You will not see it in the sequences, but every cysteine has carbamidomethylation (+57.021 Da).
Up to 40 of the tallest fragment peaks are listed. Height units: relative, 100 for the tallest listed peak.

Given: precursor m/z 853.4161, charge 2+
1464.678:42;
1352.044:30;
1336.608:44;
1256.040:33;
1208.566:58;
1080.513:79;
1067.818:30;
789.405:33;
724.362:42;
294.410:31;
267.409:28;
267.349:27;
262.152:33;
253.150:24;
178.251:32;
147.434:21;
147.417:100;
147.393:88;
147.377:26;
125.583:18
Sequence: IQQQQNQNYGEISR
Conf.: good, 90%
Mods: none; Theoretical neutral mass: 1704.8180 Da; Explained intensity: 36%; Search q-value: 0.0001; Neutral mass: 1704.818 Da; Order taken from the database: I1-Q2, N6-N8, Y9-I12, S13-R14
Annotation: y2 262.152, y6 724.362, y9 1080.513, y10 1208.566, y11 1336.608, y12 1464.678

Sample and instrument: Species in the dataset: Spodoptera frugiperda and Trichoplusia ni. Conditions of this sample: strain: High Five; material: cells; extract: tryptic peptides, high pH reversed-phase prefractionated; method: MaxQuant Andromeda peak list, HCD FTMS. For digestion, trypsin was used. Fragment m/z values are singly charged equivalents where a charge could be assigned, and as recorded otherwise.